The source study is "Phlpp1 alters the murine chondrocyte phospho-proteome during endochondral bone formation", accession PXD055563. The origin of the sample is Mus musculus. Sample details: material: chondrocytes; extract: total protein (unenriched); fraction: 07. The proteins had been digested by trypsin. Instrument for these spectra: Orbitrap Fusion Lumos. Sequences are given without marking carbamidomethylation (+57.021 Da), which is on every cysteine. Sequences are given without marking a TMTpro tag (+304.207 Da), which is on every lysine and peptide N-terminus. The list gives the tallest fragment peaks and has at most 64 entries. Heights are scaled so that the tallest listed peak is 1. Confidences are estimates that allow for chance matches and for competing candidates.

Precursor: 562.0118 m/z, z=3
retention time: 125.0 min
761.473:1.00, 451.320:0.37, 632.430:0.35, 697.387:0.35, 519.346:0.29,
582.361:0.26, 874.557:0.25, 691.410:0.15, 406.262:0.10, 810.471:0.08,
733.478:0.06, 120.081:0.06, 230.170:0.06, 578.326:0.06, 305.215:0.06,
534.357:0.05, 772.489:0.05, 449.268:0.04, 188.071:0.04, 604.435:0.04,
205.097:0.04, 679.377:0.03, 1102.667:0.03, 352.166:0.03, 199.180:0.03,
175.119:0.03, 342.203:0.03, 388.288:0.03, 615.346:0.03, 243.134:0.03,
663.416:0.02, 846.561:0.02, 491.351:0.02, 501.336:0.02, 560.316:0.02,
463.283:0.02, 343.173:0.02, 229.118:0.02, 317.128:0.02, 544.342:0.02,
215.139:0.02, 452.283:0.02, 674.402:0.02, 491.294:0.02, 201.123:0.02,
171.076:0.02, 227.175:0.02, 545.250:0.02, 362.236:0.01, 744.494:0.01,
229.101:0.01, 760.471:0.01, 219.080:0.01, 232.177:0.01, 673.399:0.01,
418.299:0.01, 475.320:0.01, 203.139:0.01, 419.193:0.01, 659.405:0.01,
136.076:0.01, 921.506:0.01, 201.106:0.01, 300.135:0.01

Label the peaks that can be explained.
- 199.18: int. LL-28
- 201.12: int. LD-28
- 215.14: int. LE-28
- 227.18: int. LL
- 229.12: int. LD
- 243.13: int. LE
- 305.22: tag ion
- 342.20: int. LLD
- 406.26: b1
- 451.32: y1
- 491.35: a2
- 501.34: b2-18
- 519.35: b2
- 582.36: y2
- 604.44: a3
- 632.43: b3
- 679.38: y3-18
- 697.39: y3
- 733.48: a4
- 761.47: b4
- 810.47: y4
- 846.56: a5
- 874.56: b5
- 1102.67: b7

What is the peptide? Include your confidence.
TLLELLDMK
Estimated probability: 99%
Not ruled out: none close

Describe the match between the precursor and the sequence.
Theoretical m/z = 562.0119, thus error = -0.1 ppm.